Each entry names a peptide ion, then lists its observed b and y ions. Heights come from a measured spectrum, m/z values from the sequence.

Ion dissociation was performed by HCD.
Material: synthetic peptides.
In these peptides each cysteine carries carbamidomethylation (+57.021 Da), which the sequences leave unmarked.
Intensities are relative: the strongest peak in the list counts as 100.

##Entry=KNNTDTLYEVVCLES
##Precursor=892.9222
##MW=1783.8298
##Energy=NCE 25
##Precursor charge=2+
m/z|Rel. Int.|label
106.050|1|y1
235.092|13|y2
348.177|20|y3
508.207|69|y4
540.254|14|b9^2+
573.263|11|b5
589.788|43|b10^2+
607.276|22|y5
639.322|28|b11^2+
706.344|8|y6
719.338|31|b12^2+
775.880|19|b13^2+
787.394|31|b7
835.387|9|y7
840.401|16|b14^2+
950.458|35|b8
998.450|8|y8
1079.500|42|b9
1178.569|65|b10
1277.637|100|b11
1437.668|26|b12
1550.752|12|b13

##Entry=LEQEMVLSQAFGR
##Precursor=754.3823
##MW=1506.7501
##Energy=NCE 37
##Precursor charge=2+
m/z|Rel. Int.|label
175.119|100|y1
232.140|14|y2
243.134|30|b2
379.209|17|y3
439.248|8|y8^2+
450.246|15|y4
500.235|7|b4
578.305|10|y5
665.337|48|y6
778.421|66|y7
877.489|49|y8
1008.530|51|y9
1137.572|33|y10
1265.631|15|y11

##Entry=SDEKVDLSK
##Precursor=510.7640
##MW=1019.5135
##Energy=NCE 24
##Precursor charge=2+
m/z|Rel. Int.|label
147.113|18|y1
203.066|16|b2
234.145|14|y2
332.109|10|b3
345.213|3|y6^2+
347.229|35|y3
409.735|100|y7^2+
437.711|1|b8^2+
460.204|4|b4
462.256|15|y4
467.248|20|y8^2+
559.272|8|b5
561.324|29|y5
674.299|35|b6
689.419|22|y6
787.383|14|b7
818.462|15|y7
874.415|14|b8